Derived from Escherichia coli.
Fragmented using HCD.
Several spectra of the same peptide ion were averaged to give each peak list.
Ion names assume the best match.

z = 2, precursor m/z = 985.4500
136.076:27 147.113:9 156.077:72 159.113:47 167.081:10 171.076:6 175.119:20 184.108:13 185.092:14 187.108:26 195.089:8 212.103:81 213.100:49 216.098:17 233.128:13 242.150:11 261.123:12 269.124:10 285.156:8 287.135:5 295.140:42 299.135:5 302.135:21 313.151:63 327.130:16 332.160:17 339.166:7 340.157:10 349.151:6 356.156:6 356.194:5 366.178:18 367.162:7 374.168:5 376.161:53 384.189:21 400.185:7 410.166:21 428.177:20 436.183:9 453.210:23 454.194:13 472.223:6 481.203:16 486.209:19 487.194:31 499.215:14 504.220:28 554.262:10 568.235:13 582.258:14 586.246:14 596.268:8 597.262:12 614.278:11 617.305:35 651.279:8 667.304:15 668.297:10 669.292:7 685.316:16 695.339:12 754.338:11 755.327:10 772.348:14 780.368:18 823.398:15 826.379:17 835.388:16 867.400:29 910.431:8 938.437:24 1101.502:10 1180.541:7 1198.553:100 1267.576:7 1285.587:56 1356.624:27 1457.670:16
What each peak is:
136.076	Y immonium
156.077	y1+
159.113	a2+
167.081	int(SP-H2O)
184.108	int(PN-CO)
185.092	int(SP)
187.108	b2+
195.089	y2-H2O+
212.103	int(PN)
213.100	y2+
216.098	int(NT)
233.128	int(PY-CO)
242.150	int(LQ)
261.123	int(PY)
269.124	int(NTA-H2O)
287.135	int(NTA)
295.140	int(PNT-H2O)
302.135	b3+
313.151	int(PNT)
327.130	int(DPN)
332.160	int(PYA)
349.151	int(QYG)
374.168	int(NTAS)
376.161	y3+
384.189	int(PNTA)
428.177	int(DPNT)
486.209	y4-H2O+
487.194	y4-NH3+
504.220	y4+
582.258	int(PYASY)
596.268	b6-H2O+
614.278	b6+
617.305	y5+
667.304	b7-H2O+
668.297	b7-H2O+ isotope
669.292	b7-H2O+ 2nd isotope
685.316	b7+
695.339	int(PYASYL)
754.338	b8-H2O+
755.327	b8-NH3+
772.348	b8+
780.368	y6+
826.379	y15-NH3++
867.400	y7+
938.437	y8+
1101.502	y9+
1180.541	y10-H2O+
1198.553	y10+
1267.576	y11-H2O+
1285.587	y11+
1356.624	y12+
1457.670	y13+
What it could be:
  SVDPNTASPYASYLQYGH [very high]
Modifications: none
Formula: C88H124N22O30
Calculated mass: 1968.8854 Da
Backbone bonds with an ion: 15 of 17
Protein: Periplasmic oligopeptide-binding protein OppA (oppA, P23843)
Position in protein: 126-143
Protein's organism: Escherichia coli